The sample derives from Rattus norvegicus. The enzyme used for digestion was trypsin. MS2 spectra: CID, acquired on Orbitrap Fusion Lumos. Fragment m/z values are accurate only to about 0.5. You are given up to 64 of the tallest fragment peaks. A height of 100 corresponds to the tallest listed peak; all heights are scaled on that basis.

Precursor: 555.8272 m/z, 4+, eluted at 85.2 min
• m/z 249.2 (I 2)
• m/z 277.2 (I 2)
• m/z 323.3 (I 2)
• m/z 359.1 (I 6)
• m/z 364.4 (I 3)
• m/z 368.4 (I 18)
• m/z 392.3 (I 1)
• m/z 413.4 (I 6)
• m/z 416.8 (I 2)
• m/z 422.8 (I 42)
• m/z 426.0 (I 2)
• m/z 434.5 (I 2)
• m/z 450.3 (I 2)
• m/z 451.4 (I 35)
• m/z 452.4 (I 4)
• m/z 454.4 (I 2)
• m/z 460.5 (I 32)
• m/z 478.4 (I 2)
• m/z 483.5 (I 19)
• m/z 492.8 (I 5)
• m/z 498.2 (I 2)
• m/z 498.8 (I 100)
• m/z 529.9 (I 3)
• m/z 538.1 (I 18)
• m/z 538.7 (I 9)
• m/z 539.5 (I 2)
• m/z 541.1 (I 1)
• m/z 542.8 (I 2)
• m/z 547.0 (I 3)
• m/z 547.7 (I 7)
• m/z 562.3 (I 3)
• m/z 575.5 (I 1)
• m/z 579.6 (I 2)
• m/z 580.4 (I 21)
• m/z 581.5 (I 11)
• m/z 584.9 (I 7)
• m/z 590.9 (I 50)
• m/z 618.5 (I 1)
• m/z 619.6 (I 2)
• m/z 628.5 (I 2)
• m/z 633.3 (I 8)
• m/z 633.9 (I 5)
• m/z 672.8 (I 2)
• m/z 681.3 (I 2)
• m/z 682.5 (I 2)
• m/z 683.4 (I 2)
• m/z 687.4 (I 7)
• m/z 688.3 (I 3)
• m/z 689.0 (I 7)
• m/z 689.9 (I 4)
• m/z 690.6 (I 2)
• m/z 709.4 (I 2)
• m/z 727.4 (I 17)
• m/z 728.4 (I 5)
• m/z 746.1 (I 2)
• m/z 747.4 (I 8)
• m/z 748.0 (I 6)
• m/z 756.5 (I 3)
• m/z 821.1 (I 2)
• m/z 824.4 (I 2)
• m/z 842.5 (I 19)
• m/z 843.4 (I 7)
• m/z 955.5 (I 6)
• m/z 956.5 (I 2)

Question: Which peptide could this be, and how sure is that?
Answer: [+304.2071]-LK[+304.2071]DHYLDFEK[+304.2071] (secure, 99%)

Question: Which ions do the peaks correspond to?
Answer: {"422.8": "b5+++", "451.4": "y1", "452.4": "y1 isotope", "460.5": "b6+++", "483.5": "b3++", "498.8": "b7+++", "562.3": "y2-H2O", "580.4": "y2", "590.9": "b9+++", "633.3": "b5++", "709.4": "y3-H2O", "727.4": "y3", "728.4": "y3 isotope", "747.4": "b7++", "821.1": "b8++", "842.5": "y4", "843.4": "y4 isotope", "955.5": "y5", "956.5": "y5 isotope"}

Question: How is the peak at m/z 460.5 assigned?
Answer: m/z 460.5 is due to b6+++, that is, the first 6 residues (LKDHYL), charge 3+.

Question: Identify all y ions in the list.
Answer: y1, y2, y3, y4 and y5.